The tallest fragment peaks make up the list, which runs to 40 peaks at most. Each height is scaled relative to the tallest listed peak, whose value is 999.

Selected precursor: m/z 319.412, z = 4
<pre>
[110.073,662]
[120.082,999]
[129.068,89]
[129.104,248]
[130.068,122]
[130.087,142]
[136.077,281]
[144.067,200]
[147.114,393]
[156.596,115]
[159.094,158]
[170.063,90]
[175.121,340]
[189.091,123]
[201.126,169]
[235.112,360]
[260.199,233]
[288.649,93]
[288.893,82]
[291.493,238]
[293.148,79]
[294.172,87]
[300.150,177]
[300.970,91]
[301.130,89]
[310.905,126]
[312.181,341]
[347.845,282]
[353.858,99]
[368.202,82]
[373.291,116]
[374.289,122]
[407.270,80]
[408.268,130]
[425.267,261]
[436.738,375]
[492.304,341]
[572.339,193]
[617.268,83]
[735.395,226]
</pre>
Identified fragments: 175.121 is y(1) +R | 312.181 is y(2) +H | 156.596 is y(2)²⁺ | 425.267 is y(3) +L | 572.339 is y(4) +F | 735.395 is y(5) +Y | 368.202 is y(5)²⁺ | 436.738 is y(6)²⁺ +H | 291.493 is y(6)³⁺ | 294.172 is y(2)-H2O | 189.091 is a(2) | 110.073 is immonium H | 120.082 is immonium F | 136.077 is immonium Y | 159.094 is immonium W
Best match: DTWHYFLHR (confident, 99%)
Chemical formula: C61H79N17O14
Calculated monoisotopic mass: 1273.5992 Da
Explained intensity: 53%
Bonds covered: 6 of 8
Protein's organism: Homo sapiens
Residues the ladder does not order: D1-W3

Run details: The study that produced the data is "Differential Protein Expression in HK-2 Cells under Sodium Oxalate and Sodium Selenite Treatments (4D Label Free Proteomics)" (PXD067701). The specimen is from Homo sapiens. The sample: strain: HK-2; material: cells; treatment: sodium oxalate. The digesting enzyme was trypsin. Instrument = Q Exactive; fragmentation = HCD.